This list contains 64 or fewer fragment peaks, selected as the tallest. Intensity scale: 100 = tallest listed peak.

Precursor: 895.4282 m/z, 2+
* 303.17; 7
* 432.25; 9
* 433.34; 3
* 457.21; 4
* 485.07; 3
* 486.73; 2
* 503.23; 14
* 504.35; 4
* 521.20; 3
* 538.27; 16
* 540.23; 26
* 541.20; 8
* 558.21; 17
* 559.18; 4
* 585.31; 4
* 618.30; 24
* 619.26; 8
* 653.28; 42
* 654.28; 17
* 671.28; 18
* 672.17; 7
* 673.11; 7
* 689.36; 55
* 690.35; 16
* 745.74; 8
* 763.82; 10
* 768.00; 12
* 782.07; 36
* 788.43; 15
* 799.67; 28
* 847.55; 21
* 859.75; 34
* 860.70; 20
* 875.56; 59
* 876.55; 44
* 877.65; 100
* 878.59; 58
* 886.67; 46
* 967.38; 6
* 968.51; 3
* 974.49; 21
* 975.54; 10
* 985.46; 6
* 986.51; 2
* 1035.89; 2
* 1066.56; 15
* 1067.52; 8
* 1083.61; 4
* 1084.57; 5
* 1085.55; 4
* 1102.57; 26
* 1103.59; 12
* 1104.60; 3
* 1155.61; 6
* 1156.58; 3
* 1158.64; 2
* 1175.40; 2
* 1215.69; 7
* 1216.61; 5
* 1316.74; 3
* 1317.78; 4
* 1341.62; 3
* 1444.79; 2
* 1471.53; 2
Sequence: (+57.02)-QC(+57.02)QTLQVSVADAEQR 85%; alternatively something else 15%
Mods: carbamidomethylation on the N-terminus and carbamidomethylation on C2
Chemical formula: C71H120N24O28S
Backbone bonds with an ion: 12 of 14
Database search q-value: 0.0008
Order not shown by the fragments: Q1-C2, Q14-R15
Peak assignments: y8 at 875.56 | y6 at 689.36 | parent-18(2+) at 886.67 | y10 at 1102.57 | y5 at 618.30 | y9 at 974.49 | b5-17 or y6-18 at 671.28 | b4-17 at 558.21 | y6 M+1 at 690.35 | y7 at 788.43 | y4 at 503.23 | y10 M+1 at 1103.59 | y9 M+1 at 975.54 | y3 at 432.25 | y5 M+1 at 619.26 | y2 at 303.17 | y11 at 1215.69 | b10-17 at 1155.61 | b8-17 at 985.46 | y11 M+1 at 1216.61 | y4 M+1 at 504.35 | b4-17 M+1 at 559.18 | b3-17 at 457.21 | b9-18 at 1083.61 | b12-17 at 1341.62 | y12 at 1316.74 | y3 M+1 at 433.34 | b10-17 M+1 at 1156.58 | b8-17 M+1 at 986.51 | y13 at 1444.79

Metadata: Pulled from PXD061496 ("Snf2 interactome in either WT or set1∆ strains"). Sample from Saccharomyces cerevisiae. Sample conditions: material: Snf2-GFP affinity purification; extract: GFP nanobody pull-down, in-gel trypsin digest. The digesting enzyme was trypsin. Instrument for these spectra: Orbitrap Fusion. Fragment m/z values are accurate only to about 0.5.